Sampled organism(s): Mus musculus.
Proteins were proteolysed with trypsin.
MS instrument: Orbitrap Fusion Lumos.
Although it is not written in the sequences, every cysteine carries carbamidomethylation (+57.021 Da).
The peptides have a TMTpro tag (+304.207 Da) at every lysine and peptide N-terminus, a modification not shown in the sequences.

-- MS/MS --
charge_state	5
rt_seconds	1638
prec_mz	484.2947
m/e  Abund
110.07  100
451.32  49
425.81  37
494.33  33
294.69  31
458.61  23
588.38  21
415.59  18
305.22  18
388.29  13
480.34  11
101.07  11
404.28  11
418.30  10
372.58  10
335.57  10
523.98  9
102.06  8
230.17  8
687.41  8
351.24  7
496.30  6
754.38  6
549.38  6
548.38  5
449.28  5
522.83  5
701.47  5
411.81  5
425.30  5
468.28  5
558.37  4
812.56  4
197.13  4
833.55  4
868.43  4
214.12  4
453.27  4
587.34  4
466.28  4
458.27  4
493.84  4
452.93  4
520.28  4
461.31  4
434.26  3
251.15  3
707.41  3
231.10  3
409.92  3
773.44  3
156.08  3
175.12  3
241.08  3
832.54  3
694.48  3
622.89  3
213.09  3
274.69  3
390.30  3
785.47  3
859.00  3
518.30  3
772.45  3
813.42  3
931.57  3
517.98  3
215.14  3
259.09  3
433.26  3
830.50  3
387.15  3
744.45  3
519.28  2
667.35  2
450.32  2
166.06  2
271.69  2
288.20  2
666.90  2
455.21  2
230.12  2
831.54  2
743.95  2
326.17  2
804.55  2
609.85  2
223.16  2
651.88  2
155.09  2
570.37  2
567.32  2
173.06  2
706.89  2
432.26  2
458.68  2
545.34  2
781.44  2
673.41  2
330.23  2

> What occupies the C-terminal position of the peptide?
Lysine [K].

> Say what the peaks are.
y1	451.32
y2	588.38
y2^2+	294.69
y3	701.47
y3^2+	351.24
y5	931.57
y5^2+	466.28
y6^2+	522.83
b1	418.30
b2^2+	425.81
b3^2+	494.33
b4^2+	558.37
b4^3+	372.58
b5^2+	622.89
b5^3+	415.59
b6^2+	687.41
b6^3+	458.61
b7^2+	743.95
b7^3+	496.30
b9^2+	859.00
y9-H2O^2+	706.89
b8-H2O^2+	785.47
a1	390.30
internal LT-H2O	197.13
internal TE-H2O	213.09
internal LT	215.14
internal LH-CO	223.16
internal TE	231.10
internal EE-H2O	241.08
internal LH	251.15
internal EE	259.09
internal QEE	387.15
imm(Q)	101.07
imm(E)	102.06
imm(H)	110.07
intact tag	305.22
b7^2+ iso1	744.45

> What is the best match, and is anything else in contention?
IKHQEELTELHK (99%)

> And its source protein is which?
Autophagy-related protein 16-1 (Atg16l1, Q8C0J2), residues 90 to 101.

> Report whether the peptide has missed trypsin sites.
Missed after K2; count 1.